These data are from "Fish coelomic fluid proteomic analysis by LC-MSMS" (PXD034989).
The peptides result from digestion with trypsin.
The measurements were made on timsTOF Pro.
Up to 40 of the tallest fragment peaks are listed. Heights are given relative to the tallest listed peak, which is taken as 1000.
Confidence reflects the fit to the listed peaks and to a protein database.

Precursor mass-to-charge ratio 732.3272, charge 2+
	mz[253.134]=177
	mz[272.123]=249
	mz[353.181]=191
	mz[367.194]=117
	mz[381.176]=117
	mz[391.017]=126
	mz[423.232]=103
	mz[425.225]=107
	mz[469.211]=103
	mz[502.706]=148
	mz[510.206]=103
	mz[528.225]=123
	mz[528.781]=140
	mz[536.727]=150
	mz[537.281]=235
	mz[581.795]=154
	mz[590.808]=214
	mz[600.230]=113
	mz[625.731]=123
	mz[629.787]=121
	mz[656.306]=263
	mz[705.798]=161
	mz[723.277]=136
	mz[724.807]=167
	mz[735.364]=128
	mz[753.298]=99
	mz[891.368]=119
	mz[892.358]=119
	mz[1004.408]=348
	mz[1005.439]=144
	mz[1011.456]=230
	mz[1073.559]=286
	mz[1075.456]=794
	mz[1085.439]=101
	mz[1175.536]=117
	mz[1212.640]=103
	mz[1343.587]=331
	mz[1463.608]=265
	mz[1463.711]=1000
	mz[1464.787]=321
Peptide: STTVANSM[Oxidation]NYMTK
Certainty: probable
Formula: C59H98N16O23S2
Monoisotopic mass: 1462.6432 Da
Precursor mass error: -2.3 ppm
Order taken from the database: S1-V4, N6-M8, N9-Y10, M11-K13
Interpreted peaks:
  1075.456 y9
  1004.408 y8
  656.306 y5
  272.123 b3-18
  502.706 y8^2
  629.787 y11-17^2
  1085.439 b10